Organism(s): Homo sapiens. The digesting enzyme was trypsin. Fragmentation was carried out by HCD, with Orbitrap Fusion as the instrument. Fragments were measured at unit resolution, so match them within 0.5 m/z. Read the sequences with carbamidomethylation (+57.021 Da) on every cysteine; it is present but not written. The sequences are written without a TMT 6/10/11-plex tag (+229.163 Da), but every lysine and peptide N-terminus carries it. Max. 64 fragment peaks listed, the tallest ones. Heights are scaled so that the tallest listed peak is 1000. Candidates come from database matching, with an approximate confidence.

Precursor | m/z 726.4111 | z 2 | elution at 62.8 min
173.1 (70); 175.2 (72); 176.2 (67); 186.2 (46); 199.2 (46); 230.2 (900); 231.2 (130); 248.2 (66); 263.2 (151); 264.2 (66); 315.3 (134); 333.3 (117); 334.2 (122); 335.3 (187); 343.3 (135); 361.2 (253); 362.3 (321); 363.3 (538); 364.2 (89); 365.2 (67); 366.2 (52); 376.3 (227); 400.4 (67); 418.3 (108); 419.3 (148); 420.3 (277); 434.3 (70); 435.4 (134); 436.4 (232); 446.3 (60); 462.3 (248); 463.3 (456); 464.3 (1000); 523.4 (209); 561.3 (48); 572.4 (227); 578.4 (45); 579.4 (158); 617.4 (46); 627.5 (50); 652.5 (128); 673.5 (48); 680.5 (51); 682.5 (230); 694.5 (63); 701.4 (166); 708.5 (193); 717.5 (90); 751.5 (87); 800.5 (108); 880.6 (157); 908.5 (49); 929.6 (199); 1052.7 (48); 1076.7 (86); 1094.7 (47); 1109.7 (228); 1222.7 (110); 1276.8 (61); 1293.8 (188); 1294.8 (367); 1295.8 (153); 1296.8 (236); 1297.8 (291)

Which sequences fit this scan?
LGGDEVEFK
Reliability: firm, 99%

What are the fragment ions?
mz,ion
1109.7,y(8)
572.4,b(4)
376.3,y(1)
523.4,y(2)
929.6,b(7)
701.4,b(5)
880.6,y(5)
343.3,b(1)
315.3,a(1)
652.5,y(3)
800.5,b(6)
717.5,prec-H2O++
751.5,y(4)
1076.7,b(8)
400.4,b(2)
673.5,a(5)
1052.7,y(7)

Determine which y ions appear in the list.
y1, y2, y3, y4, y5, y7 and y8.